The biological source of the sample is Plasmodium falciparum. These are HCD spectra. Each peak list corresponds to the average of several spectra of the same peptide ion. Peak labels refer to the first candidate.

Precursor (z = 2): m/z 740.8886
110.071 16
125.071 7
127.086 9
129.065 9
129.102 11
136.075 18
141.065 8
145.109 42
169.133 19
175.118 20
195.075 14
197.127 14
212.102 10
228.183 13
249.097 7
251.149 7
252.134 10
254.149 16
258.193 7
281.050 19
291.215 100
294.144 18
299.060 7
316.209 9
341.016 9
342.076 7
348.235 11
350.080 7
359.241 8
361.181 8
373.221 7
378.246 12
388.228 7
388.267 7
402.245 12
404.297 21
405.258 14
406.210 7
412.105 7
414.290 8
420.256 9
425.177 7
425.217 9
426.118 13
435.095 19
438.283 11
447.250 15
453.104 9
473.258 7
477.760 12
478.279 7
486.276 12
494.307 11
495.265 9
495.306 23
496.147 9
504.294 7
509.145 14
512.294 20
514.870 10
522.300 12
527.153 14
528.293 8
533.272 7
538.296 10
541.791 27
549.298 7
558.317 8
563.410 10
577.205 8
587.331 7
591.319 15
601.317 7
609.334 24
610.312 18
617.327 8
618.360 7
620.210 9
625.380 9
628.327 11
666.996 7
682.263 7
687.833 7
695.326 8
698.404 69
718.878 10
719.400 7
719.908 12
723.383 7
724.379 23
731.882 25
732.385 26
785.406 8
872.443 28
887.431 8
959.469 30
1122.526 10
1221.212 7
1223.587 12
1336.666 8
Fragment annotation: 175.118 (y1 +R) | 512.294 (y4 +SHL) | 625.380 (y5 +L) | 785.406 (y6 +C(+57.02)) | 872.443 (y7 +S) | 959.469 (y8 +S) | 1122.526 (y9 +Y) | 1223.587 (y10 +T) | 258.193 (b1 +(+144.10)-L) | 359.241 (b2 +T) | 522.300 (b3 +Y) | 609.334 (b4 +S) | 495.265 (y4-NH3) | 504.294 (b3-H2O) | 591.319 (b4-H2O) | 494.307 (a3) | 731.882 (p-H2O++) | 110.071 (H immonium) | 136.075 (Y immonium) | 145.109 (cleaved tag) | 732.385 (p-H2O++ M+1)
Candidate sequences:
  (+144.10)-LTYSSC(+57.02)LSHLR - 0.99
Modifications: an iTRAQ 4-plex tag on the N-terminus and carbamidomethylation on C6; Calculated monoisotopic mass: 1479.7626 Da